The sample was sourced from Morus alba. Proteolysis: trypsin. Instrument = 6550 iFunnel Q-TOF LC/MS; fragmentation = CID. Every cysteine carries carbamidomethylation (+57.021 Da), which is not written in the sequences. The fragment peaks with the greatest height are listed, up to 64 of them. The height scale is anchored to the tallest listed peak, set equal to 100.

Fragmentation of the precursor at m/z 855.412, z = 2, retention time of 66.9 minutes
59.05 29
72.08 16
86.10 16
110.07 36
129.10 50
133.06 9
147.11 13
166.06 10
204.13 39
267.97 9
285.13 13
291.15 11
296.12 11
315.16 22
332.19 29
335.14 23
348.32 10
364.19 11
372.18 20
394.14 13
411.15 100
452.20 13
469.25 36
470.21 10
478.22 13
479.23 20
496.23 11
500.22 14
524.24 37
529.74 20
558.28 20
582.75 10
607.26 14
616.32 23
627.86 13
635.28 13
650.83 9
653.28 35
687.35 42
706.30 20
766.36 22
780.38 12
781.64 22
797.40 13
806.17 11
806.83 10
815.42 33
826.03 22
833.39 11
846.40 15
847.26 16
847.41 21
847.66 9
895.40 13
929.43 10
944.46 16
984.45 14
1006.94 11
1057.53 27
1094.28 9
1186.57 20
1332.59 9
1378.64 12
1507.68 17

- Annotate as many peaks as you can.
  411.15 [b4], 129.10 [y1-H2O], 687.35 [y6], 204.13 [y2], 524.24 [b5], 110.07 [immonium H], 469.25 [y4], 653.28 [b6], 815.42 [y7], 332.19 [y3], 1057.53 [y9], 616.32 [y5], 766.36 [b7], 315.16 [y3-NH3], 1186.57 [y10], 372.18 [internal ELE], 86.10 [immonium L/I], 944.46 [y8], 846.40 [precursor-H2O++], 635.28 [b6-H2O], 895.40 [b8], 147.11 [y1], 1378.64 [b12], 296.12 [b3]

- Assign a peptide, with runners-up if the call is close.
  [-17.0265]-QPSDLELEQAFHQGK (confident, 99%)

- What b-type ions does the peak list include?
  b3, b4, b5, b6, b7, b8 and b12.